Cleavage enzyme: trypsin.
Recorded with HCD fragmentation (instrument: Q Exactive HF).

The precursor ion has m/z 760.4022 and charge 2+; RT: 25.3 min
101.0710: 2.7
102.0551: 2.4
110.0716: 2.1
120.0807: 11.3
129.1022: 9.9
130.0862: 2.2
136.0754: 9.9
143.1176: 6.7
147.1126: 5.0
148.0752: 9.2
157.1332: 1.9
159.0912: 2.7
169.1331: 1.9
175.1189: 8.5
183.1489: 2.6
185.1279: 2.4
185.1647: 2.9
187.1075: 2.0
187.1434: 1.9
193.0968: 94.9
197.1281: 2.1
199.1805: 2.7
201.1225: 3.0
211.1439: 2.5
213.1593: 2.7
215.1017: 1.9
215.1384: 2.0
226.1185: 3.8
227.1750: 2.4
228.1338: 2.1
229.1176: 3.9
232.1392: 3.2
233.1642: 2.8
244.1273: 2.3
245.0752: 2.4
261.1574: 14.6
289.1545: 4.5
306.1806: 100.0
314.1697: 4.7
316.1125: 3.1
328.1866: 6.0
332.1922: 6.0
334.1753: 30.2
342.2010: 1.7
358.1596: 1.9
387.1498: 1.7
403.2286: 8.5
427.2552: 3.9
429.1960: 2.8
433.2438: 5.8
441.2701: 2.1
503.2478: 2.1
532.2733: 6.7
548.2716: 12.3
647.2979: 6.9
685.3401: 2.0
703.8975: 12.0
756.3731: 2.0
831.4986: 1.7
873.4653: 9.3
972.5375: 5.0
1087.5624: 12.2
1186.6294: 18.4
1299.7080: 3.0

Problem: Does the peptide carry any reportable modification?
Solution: Yes. What should be reported: carbamidomethylation on the N-terminus.

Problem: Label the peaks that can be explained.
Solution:
ion	m/z
immonium E	102.0551
y1-H2O	129.1022
y1-NH3	130.0862
immonium Y	136.0754
y1	147.1126
internal LV-CO	185.1647
internal VD-CO	187.1075
a1	193.0968
internal IL-CO	199.1805
internal LD-CO	201.1225
internal LV	213.1593
internal VD	215.1017
internal IL	227.1750
internal LD	229.1176
y2-NH3	244.1273
internal DE	245.0752
y2	261.1574
a2	306.1806
internal VDV	314.1697
internal DEA	316.1125
internal LVD	328.1866
y3	332.1922
b2	334.1753
internal ILD	342.2010
internal LDE	358.1596
internal DEAA	387.1498
y4	403.2286
internal LVDV	427.2552
internal LDEA	429.1960
b3	433.2438
internal DVIL	441.2701
y5	532.2733
b4	548.2716
y6	647.2979
y8	873.4653
y9	972.5375
y10	1087.5624
y11	1186.6294
y12	1299.7080

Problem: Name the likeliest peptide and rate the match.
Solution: [Carbamidomethyl]-YLVDVILDEAANK
Match confidence: 0.85
Other possibilities: anything else (prob. 0.15)

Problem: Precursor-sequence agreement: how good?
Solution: The error is -2.1 ppm relative to the theoretical m/z of 760.4038.

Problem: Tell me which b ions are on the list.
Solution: b2, b3 and b4.